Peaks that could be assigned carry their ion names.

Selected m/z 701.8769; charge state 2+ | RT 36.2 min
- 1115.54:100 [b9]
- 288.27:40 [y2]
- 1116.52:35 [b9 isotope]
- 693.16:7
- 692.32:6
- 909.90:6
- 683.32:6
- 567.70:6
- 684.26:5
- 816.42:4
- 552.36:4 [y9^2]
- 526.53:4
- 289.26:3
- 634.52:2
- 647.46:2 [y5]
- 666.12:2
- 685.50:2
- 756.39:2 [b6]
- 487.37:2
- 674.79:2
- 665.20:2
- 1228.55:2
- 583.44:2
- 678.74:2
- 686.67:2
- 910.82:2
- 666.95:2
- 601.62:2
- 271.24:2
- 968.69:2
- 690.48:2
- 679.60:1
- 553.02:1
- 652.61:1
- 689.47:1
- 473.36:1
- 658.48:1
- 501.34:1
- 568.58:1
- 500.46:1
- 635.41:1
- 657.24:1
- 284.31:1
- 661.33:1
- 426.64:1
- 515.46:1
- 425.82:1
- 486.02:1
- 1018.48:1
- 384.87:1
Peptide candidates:
* [Carbamidomethyl]-LEAQTRPFDIR (low, 45%)
Precursor neutral mass: 1401.739 Da

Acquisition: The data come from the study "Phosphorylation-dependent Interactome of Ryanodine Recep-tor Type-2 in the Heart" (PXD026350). Species: Mus musculus. Sample details: material: heart ventricle lysate; treatment: no antibody (beads only). Cleavage enzyme: trypsin. The fragmentation method was CID, and the measurements were made on LTQ Orbitrap Discovery. Low-resolution MS/MS; allow 0.5 m/z on fragment masses.